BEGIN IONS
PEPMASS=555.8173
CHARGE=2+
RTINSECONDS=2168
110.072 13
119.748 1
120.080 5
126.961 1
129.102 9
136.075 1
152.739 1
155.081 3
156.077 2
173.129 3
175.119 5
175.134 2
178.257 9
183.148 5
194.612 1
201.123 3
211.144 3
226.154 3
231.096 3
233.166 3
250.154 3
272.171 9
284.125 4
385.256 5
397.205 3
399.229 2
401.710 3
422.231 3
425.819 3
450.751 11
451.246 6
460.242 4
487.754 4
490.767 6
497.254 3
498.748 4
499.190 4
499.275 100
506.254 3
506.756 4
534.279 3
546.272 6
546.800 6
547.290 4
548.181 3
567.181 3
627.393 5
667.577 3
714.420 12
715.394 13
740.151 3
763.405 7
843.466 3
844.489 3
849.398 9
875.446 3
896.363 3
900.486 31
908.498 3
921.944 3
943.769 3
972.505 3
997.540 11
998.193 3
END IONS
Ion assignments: 499.28 y9++, 900.49 y8, 714.42 y6, 997.54 y9, 450.75 y8++, 272.17 y2, 490.77 y9-NH3++, 385.26 y3, 183.15 a2, 175.12 y1, 627.39 y5, 284.13 int(PGE), 460.24 b9-NH3++, 155.08 int(PG), 843.47 y7, 211.14 b2, 422.23 y7++, 397.21 b4, 250.15 b3-H2O
Proposed sequence: LPGESNKIPR
Assignment confidence: firm
Chemical formula: C48H83N15O15 | Calculated mass: 1109.6193 Da | Intensity explained: 56% | Backbone bonds with an ion: 8 of 9 | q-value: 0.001 | Source protein: Serglycin (SRGN, P10124) | Residues: 60-69

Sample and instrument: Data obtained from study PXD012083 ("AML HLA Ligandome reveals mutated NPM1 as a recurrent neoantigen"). The sample is from Homo sapiens. Experimental condition: clinical group: acute myeloid leukemia; extract: HLA-bound peptides (immunoprecipitation). A protease was not used on the sample before the peptides were measured. The fragmentation method was HCD.